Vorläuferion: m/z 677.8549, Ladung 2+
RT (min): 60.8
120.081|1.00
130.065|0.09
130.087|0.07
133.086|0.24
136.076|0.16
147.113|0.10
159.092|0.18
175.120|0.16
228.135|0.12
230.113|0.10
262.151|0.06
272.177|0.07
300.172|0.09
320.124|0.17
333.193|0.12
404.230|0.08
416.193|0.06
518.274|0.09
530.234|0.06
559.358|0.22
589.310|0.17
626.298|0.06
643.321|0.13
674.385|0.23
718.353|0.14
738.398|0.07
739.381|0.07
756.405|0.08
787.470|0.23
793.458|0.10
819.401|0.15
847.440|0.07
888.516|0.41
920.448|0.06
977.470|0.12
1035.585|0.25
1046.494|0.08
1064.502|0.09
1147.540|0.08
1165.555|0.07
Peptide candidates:
* DGFFTLDSALLR (confidence 99%)
Calculated mass: 1353.6929 Da; Precursor mass error: +1.8 ppm; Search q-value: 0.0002; Source protein: Pseudouridylate synthase TRUB2, mitochondrial (TRUB2, O95900); Position in protein: 260-271; Measured neutral mass: 1353.695 Da; Residues whose order the peaks leave open: D1-F3, S8-L11
Labelled peaks: 120.081 is immonium F | 888.516 is y_8 | 1035.585 is y_9 | 787.470 is y_7 | 674.385 is y_6 | 559.358 is y_5 | 320.124 is b_3 | 175.120 is y_1

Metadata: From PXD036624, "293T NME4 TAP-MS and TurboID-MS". Taxonomy: Homo sapiens. Experimental condition: strain: HEK293T; material: cells; treatment: bait: NME4. The digesting enzyme was trypsin. MS instrument: Q Exactive HF | fragmentation: HCD.